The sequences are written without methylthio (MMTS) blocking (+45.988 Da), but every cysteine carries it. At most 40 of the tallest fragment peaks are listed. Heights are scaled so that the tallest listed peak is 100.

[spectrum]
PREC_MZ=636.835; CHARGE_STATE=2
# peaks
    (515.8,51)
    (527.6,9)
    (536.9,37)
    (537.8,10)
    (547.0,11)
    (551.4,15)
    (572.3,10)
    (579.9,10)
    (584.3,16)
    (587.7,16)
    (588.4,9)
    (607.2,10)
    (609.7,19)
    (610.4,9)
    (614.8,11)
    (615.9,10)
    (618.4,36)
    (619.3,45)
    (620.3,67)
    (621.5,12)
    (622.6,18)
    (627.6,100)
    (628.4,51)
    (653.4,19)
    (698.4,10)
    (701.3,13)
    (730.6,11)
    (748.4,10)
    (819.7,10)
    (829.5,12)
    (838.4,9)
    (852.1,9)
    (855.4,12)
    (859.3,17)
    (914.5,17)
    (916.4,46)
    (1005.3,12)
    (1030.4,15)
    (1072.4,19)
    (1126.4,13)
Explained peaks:
620.3 y5
748.4 y6 +Q
916.4 y8 +PA
1030.4 y9 +N
515.8 y9++
653.4 b6
1126.4 b10
627.6 prec-H2O++
621.5 y5 isotope
Call: LENPAQPVNYK
Probability correct: 99%
Chemical formula: C57H89N15O18; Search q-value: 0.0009; Observed mass: 1271.655 Da; Residues whose order the peaks leave open: L1-E2, P4-A5, P7-Y10

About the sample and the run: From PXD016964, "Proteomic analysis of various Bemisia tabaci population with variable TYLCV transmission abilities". The sample was obtained from Bemisia tabaci. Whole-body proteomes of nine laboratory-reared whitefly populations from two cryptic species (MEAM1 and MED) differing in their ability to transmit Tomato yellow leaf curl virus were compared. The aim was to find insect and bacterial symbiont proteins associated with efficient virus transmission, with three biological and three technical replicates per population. Sample conditions: material: whole adult insects; medium: cotton seedlings. Proteins were proteolysed with trypsin. Spectra were acquired on LTQ Orbitrap Velos. Fragment masses are of low resolution, good to about 0.5 m/z.